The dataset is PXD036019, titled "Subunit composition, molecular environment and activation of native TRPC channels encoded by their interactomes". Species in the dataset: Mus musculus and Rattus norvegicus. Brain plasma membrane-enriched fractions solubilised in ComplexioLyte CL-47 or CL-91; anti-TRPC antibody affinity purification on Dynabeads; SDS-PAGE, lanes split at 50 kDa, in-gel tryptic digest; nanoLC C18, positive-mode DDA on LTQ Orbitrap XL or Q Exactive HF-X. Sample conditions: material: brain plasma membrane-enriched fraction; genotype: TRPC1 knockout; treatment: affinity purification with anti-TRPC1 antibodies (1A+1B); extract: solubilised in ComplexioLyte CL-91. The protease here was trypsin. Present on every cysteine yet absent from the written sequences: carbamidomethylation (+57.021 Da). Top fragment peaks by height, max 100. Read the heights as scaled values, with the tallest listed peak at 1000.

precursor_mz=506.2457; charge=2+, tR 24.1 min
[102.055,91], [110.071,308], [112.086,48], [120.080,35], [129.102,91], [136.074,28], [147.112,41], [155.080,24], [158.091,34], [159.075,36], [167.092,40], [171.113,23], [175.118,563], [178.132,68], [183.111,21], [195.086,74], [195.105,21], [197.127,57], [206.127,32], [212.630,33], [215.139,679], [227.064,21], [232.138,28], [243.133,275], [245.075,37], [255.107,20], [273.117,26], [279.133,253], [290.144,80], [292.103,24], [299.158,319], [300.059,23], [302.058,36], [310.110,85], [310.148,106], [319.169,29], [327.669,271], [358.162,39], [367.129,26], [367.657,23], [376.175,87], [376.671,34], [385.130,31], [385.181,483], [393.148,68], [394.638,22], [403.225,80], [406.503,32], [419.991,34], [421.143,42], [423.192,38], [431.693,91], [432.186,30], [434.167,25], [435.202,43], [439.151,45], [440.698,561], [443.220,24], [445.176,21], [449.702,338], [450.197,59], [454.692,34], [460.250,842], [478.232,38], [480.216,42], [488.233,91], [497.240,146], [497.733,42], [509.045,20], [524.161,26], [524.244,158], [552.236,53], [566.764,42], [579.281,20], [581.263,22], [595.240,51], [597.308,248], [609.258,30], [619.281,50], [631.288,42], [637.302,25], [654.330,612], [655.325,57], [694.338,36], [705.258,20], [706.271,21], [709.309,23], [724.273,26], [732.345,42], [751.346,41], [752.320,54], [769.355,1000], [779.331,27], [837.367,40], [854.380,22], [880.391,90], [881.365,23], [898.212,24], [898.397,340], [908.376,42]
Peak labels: 175.118 y1; 290.144 y2; 403.225 y3; 460.250 y4; 597.308 y5; 299.158 y5++; 654.330 y6; 327.669 y6++; 769.355 y7; 385.181 y7++; 898.397 y8; 449.702 y8++; 243.133 b2; 358.162 b3; 552.236 b5; 609.258 b6; 837.367 b8; 158.091 y1-NH3; 273.117 y2-NH3; 443.220 y4-NH3; 637.302 y6-NH3; 751.346 y7-H2O; 376.175 y7-H2O++; 376.671 y7-NH3++; 880.391 y8-H2O; 881.365 y8-NH3; 440.698 y8-H2O++; 215.139 a2; 524.244 a5; 581.263 a6; 497.240 p-H2O++; 497.733 p-NH3++; 167.092 GH-CO internal; 171.113 GL internal; 195.086 GH internal; 227.064 EN(+0.98)-H2O internal; 245.075 EN(+0.98) internal; 310.110 N(+0.98)GH internal; 367.129 N(+0.98)GHG internal; 423.192 HGLD internal; 439.151 EN(+0.98)GH internal; 102.055 Imm-E; 110.071 Imm-H; 112.086 Imm-R-NH3; 450.197 y8++ isotope; 655.325 y6 isotope
Possible identities:
1. LEN(+0.98)GHGLDR, 99%
Calculated mass: 1010.4781 Da | Intensity explained: 79% | Bonds covered: 8 of 8 | Neutral mass: 1010.477 Da